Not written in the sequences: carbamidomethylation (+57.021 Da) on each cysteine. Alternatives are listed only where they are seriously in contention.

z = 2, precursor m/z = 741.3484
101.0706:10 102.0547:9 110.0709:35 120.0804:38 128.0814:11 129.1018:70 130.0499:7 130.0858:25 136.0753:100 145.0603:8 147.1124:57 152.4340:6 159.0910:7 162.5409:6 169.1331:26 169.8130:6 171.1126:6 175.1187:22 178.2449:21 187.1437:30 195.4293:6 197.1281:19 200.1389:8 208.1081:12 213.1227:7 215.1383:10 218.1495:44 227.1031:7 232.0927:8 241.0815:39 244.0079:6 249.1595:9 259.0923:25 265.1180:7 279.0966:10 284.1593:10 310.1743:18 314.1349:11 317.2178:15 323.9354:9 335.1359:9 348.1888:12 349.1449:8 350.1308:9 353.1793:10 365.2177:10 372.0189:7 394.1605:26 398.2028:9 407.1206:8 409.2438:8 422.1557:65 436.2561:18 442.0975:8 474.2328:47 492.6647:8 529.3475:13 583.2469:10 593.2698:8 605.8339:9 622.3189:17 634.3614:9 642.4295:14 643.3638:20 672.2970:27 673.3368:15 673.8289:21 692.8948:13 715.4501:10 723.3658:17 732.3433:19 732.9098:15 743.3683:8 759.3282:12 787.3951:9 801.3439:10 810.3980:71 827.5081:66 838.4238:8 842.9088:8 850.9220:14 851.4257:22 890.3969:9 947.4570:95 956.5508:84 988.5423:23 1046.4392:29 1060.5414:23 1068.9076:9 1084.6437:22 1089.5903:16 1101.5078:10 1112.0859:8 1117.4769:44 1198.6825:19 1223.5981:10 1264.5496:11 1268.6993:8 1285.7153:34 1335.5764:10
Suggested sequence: (ac)-SEYIHSTGEAFAK [90%]
PTMs: acetylation on the N-terminus | Formula: C66H96N16O23 | Calculated mass: 1480.6834 Da | Precursor error: -0.8 ppm | Explained intensity: 52% | Neutral mass: 1480.682 Da | Order taken from the database: G8-E9
Assigned peaks: 102.0547 (a1), 110.0709 (immonium H), 120.0804 (immonium F), 129.1018 (y1-H2O), 130.0499 (b1), 130.0858 (y1-NH3), 136.0753 (immonium Y), 147.1124 (y1), 200.1389 (y2-H2O), 218.1495 (y2), 241.0815 (b2-H2O), 259.0923 (b2), 348.1888 (y3-NH3), 353.1793 (y7-H2O^2), 365.2177 (y3), 394.1605 (a3), 422.1557 (b3), 436.2561 (y4), 474.2328 (y9^2), 622.3189 (y6), 672.2970 (b5), 723.3658 (y7), 732.3433 (precursor-H2O^2), 759.3282 (b6), 810.3980 (y8), 947.4570 (y9), 1046.4392 (b9), 1060.5414 (y10), 1117.4769 (b10), 1223.5981 (y11), 1264.5496 (b11), 1335.5764 (b12)

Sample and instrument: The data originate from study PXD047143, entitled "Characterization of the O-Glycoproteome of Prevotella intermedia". The sample was sourced from Prevotella intermedia ATCC 25611 = DSM 20706. The sample: strain: ATCC 25611. Digestion protease: trypsin. Mass spectrometer: Orbitrap Fusion Lumos.